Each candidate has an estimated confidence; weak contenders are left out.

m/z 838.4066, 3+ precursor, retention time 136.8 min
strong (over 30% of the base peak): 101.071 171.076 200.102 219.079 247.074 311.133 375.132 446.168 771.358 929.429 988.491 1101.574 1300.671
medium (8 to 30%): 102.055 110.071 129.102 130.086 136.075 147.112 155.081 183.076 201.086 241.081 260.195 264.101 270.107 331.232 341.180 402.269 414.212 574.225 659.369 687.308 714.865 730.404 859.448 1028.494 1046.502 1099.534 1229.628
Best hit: IYHVYNQQPDGVAVSAYSSTTGR
Certainty: 90%
Chemical formula: C110H165N31O37
Calculated mass: 2512.1983 Da
Error: -0.1 ppm
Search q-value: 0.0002
Precursor neutral mass: 2512.198 Da
Residues the ladder does not order: I1-H3, V4-Q8, P9-V12, S15-A16, Y17-R23
Assigned peaks: 101.071 [imm. Q], 110.071 [imm. H], 136.075 [imm. Y], 414.212 [b3], 771.358 [y7], 929.429 [y9], 1028.494 [y10], 1046.502 [b8], 1099.534 [y11]
Another precursor seems to contribute: DMQAQLEEAEQAALK, 2+, precursor 837.90. Ions: 147.112 [y1], 247.074 [b2], 260.195 [y2], 331.232 [y3], 375.132 [b3], 402.269 [y4], 446.168 [b4], 574.225 [b5], 659.369 [y6], 687.308 [b6], 730.404 [y7], 859.448 [y8], 988.491 [y9], 1101.574 [y10], 1229.628 [y11], 1300.671 [y12]

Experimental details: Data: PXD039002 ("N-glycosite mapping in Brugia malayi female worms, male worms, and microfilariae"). Species sampled: Brugia malayi. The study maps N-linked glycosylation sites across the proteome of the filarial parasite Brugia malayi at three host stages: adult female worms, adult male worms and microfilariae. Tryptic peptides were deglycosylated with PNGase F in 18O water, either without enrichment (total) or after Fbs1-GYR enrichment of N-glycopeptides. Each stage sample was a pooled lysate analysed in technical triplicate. Protein digestion was performed with trypsin. The peptides were measured on Q Exactive.